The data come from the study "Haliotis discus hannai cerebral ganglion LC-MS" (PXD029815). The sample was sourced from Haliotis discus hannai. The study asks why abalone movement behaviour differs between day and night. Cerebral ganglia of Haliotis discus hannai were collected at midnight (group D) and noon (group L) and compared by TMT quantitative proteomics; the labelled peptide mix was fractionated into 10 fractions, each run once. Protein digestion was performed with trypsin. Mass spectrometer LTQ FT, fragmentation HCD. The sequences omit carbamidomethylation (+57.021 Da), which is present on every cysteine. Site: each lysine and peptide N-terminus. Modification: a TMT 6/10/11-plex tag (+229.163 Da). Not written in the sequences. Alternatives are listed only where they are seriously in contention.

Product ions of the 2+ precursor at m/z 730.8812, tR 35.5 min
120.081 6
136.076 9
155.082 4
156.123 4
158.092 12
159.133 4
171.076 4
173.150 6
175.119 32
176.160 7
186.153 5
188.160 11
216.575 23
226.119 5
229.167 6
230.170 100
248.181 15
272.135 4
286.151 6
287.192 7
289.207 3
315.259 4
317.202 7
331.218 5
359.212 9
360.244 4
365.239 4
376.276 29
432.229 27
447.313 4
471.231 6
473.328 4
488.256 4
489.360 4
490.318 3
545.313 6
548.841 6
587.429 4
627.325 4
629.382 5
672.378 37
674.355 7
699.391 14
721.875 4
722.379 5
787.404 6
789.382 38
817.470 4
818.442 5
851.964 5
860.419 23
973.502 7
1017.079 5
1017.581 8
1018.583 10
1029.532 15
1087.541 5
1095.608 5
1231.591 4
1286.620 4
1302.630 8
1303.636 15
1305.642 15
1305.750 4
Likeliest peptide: SDLEDAINAQR (prob. 0.99)
Modified residues: only the fixed ones
Molecular formula: C57[13C]4H102N17[15N]O23
Intensity explained: 53%
Backbone bonds with an ion: 9 of 10
Neutral mass: 1459.748 Da
Peaks accounted for: 158.092 -> y1-NH3+, 175.119 -> y1+, 230.170 -> tag ion, 286.151 -> y2-NH3+, 289.207 -> a1+, 317.202 -> b1+, 432.229 -> b2+, 471.231 -> y4-NH3+, 488.256 -> y4+, 545.313 -> b3+, 672.378 -> y6+, 674.355 -> b4+, 721.875 -> precursor-H2O++, 722.379 -> precursor-H2O++ isotope, 787.404 -> y7+, 789.382 -> b5+, 860.419 -> b6+, 973.502 -> b7+, 1029.532 -> y9+, 1087.541 -> b8+